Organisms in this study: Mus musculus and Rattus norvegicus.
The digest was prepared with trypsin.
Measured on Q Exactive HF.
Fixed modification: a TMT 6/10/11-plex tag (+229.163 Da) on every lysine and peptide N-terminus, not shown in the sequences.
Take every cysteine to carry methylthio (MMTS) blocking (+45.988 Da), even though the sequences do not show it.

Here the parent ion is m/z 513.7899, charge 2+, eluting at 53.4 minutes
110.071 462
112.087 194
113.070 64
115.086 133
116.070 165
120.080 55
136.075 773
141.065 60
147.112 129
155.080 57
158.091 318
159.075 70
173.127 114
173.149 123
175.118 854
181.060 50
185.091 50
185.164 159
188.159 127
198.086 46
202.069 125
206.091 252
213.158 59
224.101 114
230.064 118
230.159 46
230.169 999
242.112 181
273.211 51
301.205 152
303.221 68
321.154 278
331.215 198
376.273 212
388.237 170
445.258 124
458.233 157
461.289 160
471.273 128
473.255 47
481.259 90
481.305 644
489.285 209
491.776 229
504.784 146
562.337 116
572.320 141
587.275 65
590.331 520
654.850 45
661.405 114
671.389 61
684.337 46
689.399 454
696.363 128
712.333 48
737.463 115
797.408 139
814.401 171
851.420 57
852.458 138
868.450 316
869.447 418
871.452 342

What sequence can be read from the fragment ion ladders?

The precursor has m/z 513.7899 and charge 2+, which gives a neutral mass of 1025.565 Da.

In the b series, reading runs from the N-terminus and begins at a proton (1.007):
b1 331.215: +330.208 = T with the terminal +229.16
b2 388.237: +57.022 = G
b3 489.285: +101.048 = T
b4 590.331: +101.046 = T
b5 689.399: +99.068 = V
b6 852.458: +163.059 = Y
From the last b ion to the whole peptide (MH+, less water): 156.10 = R

Peptide: TGTTVYR | calculated mass: 1025.571 Da.

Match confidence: confident, 99%
Ion assignments: R-NH3 immonium (112.09); Y immonium (136.08); y1-NH3 (158.09); y1 (175.12); intact tag (230.17); a1 (303.22); y2-NH3 (321.15); b1 (331.22); b2 (388.24); a3 (461.29); b3-H2O (471.27); b3 (489.29); parent-H2O++ (504.78); a4 (562.34); b4-H2O (572.32); b4 (590.33); a5 (661.41); b5-H2O (671.39); b5 (689.40); y6 (696.36); b6 (852.46)